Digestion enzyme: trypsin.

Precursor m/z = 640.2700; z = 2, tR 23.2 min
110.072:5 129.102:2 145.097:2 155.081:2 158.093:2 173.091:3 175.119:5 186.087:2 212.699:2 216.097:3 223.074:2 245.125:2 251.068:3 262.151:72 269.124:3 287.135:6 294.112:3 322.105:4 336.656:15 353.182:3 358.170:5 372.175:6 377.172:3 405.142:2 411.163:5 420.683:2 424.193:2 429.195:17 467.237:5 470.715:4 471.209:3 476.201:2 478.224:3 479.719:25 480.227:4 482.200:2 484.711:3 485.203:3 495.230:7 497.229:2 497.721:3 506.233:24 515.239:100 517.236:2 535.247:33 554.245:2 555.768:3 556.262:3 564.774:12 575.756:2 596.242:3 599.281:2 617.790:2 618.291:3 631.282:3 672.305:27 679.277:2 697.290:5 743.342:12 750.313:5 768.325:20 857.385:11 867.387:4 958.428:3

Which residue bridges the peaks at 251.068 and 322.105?
They sit 71.037 apart, and that matches alanine (A) (residue mass 71.037).

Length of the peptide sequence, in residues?
12 amino acid residues.

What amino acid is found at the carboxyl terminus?
Arginine (R).

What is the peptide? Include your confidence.
C(+47.98)VATNAHGTDSR
Confidence: 90%

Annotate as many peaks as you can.
110.072 is imm H, 145.097 is int AT-CO, 155.081 is int AT-H2O, 158.093 is y1-NH3, 173.091 is int AT, 175.119 is y1, 186.087 is int NA, 216.097 is int TN, 223.074 is a2, 245.125 is y2-NH3, 251.068 is b2, 262.151 is y2, 269.124 is int ATN-H2O, 287.135 is int ATN, 294.112 is a3, 322.105 is b3, 336.656 is y6 2+, 358.170 is int ATNA, 372.175 is y7 2+, 405.142 is b4-H2O, 411.163 is int HGTD, 420.683 is y8-NH3 2+, 424.193 is int TNAH, 429.195 is y8 2+, 470.715 is y9-H2O 2+, 471.209 is y9-NH3 2+, 478.224 is y4, 479.719 is y9 2+, 506.233 is y10-H2O 2+, 515.239 is y10 2+, 517.236 is y5-H2O, 535.247 is y5, 555.768 is y11-H2O 2+, 556.262 is y11-NH3 2+, 564.774 is y11 2+, 672.305 is y6, 743.342 is y7, 857.385 is y8, 958.428 is y9

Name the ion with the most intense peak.
The ion y10 2+ accounts for m/z 515.239: the last 10 residues (ATNAHGTDSR), charge 2+.

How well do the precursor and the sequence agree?
Since the calculated m/z is 640.2702, the error works out to -0.3 ppm.

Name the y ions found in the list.
y1, y2, y4, y5, y6, y7, y8, y9, y10 and y11.

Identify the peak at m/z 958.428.
At m/z 958.428 the ion is y9, which denotes the last 9 residues (TNAHGTDSR), charge 1+.